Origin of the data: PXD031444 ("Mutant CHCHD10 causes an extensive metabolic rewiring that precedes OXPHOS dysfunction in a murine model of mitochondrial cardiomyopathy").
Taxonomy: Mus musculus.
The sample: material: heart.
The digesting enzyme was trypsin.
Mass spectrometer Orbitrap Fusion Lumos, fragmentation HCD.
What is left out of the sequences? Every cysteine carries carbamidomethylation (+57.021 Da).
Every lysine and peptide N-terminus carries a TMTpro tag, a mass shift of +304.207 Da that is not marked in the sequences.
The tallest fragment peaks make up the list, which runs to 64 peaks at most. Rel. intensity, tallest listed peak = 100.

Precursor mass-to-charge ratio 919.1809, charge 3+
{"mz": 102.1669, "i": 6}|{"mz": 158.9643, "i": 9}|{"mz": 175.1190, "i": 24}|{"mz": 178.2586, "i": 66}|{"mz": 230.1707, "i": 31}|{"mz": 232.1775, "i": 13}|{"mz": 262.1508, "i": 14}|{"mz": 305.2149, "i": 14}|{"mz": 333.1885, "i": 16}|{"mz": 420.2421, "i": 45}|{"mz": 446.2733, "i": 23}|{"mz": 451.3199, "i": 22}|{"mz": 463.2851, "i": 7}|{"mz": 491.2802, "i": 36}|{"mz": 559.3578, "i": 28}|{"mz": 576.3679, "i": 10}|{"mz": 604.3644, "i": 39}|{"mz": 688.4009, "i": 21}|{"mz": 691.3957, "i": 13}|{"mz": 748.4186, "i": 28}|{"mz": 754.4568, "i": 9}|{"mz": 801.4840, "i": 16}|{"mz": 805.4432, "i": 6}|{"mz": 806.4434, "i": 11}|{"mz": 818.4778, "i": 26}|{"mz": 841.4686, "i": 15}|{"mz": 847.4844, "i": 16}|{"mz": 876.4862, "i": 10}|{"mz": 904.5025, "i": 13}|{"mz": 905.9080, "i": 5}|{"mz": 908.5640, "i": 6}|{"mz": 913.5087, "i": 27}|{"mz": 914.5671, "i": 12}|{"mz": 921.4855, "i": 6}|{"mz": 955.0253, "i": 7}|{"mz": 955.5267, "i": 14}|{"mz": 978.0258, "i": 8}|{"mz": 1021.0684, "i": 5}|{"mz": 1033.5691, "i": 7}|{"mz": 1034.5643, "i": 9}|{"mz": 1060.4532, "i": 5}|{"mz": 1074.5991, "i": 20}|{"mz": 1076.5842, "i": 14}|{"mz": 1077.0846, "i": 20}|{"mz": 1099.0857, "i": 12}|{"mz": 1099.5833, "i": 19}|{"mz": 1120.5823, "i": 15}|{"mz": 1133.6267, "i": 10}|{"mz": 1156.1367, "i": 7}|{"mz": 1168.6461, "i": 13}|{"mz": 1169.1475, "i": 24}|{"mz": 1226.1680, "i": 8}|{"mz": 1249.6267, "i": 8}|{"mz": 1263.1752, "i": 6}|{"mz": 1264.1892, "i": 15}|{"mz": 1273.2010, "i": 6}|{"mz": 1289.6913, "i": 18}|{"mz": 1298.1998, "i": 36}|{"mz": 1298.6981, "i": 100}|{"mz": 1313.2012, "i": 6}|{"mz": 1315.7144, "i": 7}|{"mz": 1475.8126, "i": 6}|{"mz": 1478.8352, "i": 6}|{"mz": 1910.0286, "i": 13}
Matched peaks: {"y1 +R": 175.1190, "y2 +S": 262.1508, "y3 +A": 333.1885, "y4 +L": 446.2733, "y5 +I": 559.3578, "y6 +E": 688.4009, "y7 +I": 801.4840, "y8 +L": 914.5671, "y9 +C": 1074.5991, "y11²⁺ +EK": 818.4778, "y14²⁺ +GTD": 955.0253, "y17²⁺ +SGV": 1076.5842, "y19²⁺ +AI": 1168.6461, "b1 +D": 420.2421, "b2 +A": 491.2802, "b3 +I": 604.3644, "b4 +S": 691.3957, "b5 +G": 748.4186, "b6 +V": 847.4844, "b7 +G": 904.5025, "b9 +TD": 1120.5823, "b10 +E": 1249.6267, "b11²⁺ +K": 841.4686, "b12²⁺ +C": 921.4855, "b13²⁺ +L": 978.0258, "b14²⁺ +I": 1034.5643, "b15²⁺ +E": 1099.0857, "a2": 463.2851, "a3": 576.3679, "p-NH3³⁺": 913.5087, "intact tag": 305.2149, "y14²⁺+i": 955.5267, "y17²⁺+i": 1077.0846, "b15²⁺+i": 1099.5833, "y19²⁺+i": 1169.1475}
Proposed sequence: DAISGVGTDEKCLIEILASR (prob. 99%)
Modifications: only the fixed ones | Molecular formula: C106[13C]14H205N27[15N]4O39S | Calculated monoisotopic mass: 2754.5083 Da | Precursor error: +4.6 ppm | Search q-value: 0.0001 | Order not fixed by the main ion series: T8-D9